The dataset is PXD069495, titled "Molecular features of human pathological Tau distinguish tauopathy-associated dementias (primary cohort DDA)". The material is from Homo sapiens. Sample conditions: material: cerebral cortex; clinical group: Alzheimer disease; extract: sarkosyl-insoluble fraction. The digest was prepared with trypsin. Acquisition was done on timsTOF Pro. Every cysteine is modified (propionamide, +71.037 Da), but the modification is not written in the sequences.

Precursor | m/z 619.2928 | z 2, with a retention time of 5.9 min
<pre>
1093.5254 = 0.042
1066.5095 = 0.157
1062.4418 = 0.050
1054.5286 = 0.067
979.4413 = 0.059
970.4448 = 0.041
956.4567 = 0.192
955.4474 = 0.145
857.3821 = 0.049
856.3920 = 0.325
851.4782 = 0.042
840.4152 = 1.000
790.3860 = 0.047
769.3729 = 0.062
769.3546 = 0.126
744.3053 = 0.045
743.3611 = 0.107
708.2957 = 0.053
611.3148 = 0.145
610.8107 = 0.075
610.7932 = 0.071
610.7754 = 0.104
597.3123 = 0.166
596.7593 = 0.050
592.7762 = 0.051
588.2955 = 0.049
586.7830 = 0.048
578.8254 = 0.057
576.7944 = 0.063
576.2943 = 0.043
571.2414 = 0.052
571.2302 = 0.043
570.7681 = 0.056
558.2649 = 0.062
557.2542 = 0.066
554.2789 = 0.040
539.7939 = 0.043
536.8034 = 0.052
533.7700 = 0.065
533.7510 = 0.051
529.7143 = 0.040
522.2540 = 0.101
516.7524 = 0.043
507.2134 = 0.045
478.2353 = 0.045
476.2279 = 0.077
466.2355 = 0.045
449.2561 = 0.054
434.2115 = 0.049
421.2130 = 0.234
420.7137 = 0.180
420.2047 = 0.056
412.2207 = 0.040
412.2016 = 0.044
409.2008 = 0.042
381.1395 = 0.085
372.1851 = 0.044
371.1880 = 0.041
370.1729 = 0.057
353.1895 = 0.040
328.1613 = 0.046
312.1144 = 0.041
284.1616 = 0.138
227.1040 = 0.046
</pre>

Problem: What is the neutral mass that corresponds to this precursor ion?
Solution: Taking the proton mass 1.00728 off the m/z and then multiplying by 2 gives 1236.571 Da.

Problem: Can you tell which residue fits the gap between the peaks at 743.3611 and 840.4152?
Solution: The peaks are 97.0541 apart, matching proline (P) with residue mass 97.0528.

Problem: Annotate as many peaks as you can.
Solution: y3 = 420.20, y4 = 557.25, y6 = 743.36, y6^2 = 372.19, y7 = 840.42, y7^2 = 420.71, y9 = 1066.51, y9^2 = 533.75, y7-NH3^2 = 412.20, y8-H2O^2 = 476.23, b4-NH3 = 381.14, precursor-NH3^2 = 610.78, int PSV = 284.16

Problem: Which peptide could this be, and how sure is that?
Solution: GNPEPSVHCAR
Chance of being right: 99%

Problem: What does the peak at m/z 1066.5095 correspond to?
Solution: For m/z 1066.5095, the assignment is y9: the last 9 residues (PEPSVHCAR), charge 1+.

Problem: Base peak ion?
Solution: mz=840.4152; ion=y7; description=the last 7 residues (PSVHCAR), charge 1+

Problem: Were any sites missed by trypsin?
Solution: There are none.